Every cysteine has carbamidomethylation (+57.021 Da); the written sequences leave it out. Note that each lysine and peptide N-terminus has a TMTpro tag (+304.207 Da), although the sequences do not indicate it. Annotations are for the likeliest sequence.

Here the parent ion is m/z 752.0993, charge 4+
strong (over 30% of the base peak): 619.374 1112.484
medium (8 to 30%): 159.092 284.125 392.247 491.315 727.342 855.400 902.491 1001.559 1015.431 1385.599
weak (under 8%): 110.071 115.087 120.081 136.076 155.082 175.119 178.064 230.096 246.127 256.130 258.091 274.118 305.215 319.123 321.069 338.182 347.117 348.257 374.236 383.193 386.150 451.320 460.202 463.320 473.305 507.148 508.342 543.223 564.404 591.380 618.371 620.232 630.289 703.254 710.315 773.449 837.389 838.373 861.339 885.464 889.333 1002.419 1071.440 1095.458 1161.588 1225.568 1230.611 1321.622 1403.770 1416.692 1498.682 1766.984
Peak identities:
ion	m/z
y1 +R	175.119
y2 +Y	338.182
y4 +YE	630.289
y5 +P	727.342
y6 +Q	855.400
y7 +C	1015.431
y8 +P	1112.484
y9 +I	1225.568
y10 +C	1385.599
y11 +L	1498.682
b1 +S	392.247
b2 +V	491.315
b3 +Q	619.374
b5 +PG	773.449
b6 +E	902.491
b7 +V	1001.559
b8 +C	1161.588
b9 +C	1321.622
y5-17	710.315
y6-18	837.389
y6-17	838.373
y8-17	1095.458
b2-18	473.305
b6-17	885.464
a2	463.320
a3	591.380
internal-PG	155.082
internal-PC-28	230.096
internal-PC	258.091
internal-PGE	284.125
internal-CW-28	319.123
internal-CC	321.069
internal-CW	347.117
internal-PGEV	383.193
internal-PCQ	386.150
internal-CWL	460.202
internal-CCW	507.148
internal-PGEVC	543.223
internal-CCWL	620.232
internal-PGEVCC	703.254
Imm-Y	136.076
Imm-W	159.092
intact tag	305.215
Likeliest peptide: SVQPGEVCCWLCIPCQPYEYR [near certain, 99%]
Mods: only the fixed ones; Formula: C125[13C]7H198N32[15N]2O38S4; Precursor mass error: +0.5 ppm; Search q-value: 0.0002; From protein: Metabotropic glutamate receptor 2 (Grm2, P31421); Residues: 511-531; Neutral mass: 3004.368 Da

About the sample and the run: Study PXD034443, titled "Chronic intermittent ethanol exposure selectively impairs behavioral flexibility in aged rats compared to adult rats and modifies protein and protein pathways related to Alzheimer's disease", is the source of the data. The sample originates from Rattus norvegicus. Experimental condition: material: hippocampus; time: young adult (8 weeks old at start); tmt mix: ethanol gavage and water gavage rats; fraction: 5. Digestion of the proteins employed trypsin. The instrument was Q Exactive HF.